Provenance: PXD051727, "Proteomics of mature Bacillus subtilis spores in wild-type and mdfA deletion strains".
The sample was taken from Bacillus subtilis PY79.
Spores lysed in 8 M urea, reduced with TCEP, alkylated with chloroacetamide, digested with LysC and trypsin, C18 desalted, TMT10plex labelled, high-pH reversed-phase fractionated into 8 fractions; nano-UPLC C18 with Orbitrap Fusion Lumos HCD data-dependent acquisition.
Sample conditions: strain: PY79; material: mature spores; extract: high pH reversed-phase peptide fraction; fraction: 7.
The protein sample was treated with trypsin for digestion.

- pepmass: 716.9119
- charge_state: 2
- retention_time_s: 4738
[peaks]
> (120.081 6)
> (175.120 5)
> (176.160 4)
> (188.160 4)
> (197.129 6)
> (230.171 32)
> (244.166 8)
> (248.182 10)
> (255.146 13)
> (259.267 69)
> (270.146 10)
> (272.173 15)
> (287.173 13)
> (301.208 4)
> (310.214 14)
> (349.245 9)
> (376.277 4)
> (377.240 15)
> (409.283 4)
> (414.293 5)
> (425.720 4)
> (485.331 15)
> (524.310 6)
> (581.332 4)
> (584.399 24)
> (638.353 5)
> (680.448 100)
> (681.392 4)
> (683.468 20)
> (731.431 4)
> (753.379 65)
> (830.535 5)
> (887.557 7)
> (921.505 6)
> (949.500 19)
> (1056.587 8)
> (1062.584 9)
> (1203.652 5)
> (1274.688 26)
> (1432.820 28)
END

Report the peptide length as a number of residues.
Residues: 11.

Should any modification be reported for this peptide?
Yes. On the peptide: a TMT 6/10/11-plex tag on the N-terminus.

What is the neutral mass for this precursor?
Taking the proton mass 1.00728 off the m/z and then multiplying by 2 gives 1431.809 Da.

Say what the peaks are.
175.120  y(1)
272.173  y(2)
680.448  y(6)
1056.587  y(10)
377.240  b(1)
524.310  b(2)
581.332  b(3)
638.353  b(4)
753.379  b(5)
949.500  b(7)
1062.584  b(8)
255.146  y(2)-NH3
349.245  a(1)
921.505  a(7)
1432.820  prec
197.129  int(PV)
310.214  int(PVL)
409.283  int(PVLV)
120.081  imm F
230.171  cleaved tag

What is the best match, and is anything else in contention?
(+229.16)-FFGGDPVLVPR - 99%